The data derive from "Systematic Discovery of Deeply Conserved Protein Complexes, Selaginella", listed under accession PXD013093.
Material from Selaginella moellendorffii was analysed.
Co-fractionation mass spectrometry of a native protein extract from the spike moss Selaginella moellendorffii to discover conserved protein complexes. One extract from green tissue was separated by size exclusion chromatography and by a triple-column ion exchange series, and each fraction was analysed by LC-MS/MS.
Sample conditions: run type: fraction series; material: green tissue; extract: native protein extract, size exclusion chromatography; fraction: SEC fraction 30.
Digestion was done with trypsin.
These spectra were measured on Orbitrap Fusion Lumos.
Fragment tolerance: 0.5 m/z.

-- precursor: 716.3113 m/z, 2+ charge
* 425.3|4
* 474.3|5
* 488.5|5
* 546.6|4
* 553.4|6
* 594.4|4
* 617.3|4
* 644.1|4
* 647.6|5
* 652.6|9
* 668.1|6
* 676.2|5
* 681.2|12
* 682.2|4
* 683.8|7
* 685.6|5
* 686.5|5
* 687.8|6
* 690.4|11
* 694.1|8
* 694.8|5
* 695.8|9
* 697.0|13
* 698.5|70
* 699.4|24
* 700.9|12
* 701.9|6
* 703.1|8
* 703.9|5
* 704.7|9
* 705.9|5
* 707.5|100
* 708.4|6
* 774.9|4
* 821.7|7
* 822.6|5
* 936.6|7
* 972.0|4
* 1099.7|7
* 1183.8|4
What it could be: {"QGFYDSSTDQAGR": "99%"}
Modifications: none | Formula: C59H86N18O24 | Calculated mass: 1430.6062 Da | Error: +1.3 ppm | Share of listed intensity explained: 55% | Backbone bonds with an ion: 7 of 12 | Order taken from the database: G2-F3, D9-R13
Marked peaks: 707.5 -> prec-18^2+, 698.5 -> b6, 699.4 -> b6 M+1, 652.6 -> y12^2+, 821.7 -> y8, 1099.7 -> y10, 936.6 -> y9, 647.6 -> y6, 594.4 -> b5-17, 546.6 -> y5